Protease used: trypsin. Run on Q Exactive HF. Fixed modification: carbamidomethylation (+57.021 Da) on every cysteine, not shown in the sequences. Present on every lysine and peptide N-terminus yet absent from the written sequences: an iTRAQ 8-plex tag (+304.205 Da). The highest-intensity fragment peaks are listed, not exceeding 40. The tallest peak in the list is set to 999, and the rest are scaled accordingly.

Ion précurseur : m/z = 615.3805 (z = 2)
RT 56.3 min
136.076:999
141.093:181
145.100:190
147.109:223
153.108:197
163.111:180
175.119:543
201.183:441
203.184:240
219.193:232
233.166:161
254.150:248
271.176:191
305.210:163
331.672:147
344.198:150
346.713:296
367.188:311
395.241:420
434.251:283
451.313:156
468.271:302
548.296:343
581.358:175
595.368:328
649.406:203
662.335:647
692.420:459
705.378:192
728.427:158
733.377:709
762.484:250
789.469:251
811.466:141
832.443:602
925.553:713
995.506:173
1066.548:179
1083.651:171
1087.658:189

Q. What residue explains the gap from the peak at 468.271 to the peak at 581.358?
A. The match is leucine or isoleucine (L/I): gap 113.087, residue mass 113.084.

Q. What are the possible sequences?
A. YLFTLIR
Match probability: 0.90

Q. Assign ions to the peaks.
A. 136.076 -> imm(Y); 175.119 -> y(1); 271.176 -> y(2)-NH3; 305.210 -> whole tag; 468.271 -> b(1); 581.358 -> b(2); 649.406 -> y(5); 728.427 -> b(3); 762.484 -> y(6); 811.466 -> b(4)-H2O

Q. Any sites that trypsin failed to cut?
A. No missed sites.

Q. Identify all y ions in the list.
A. y1, y5 and y6.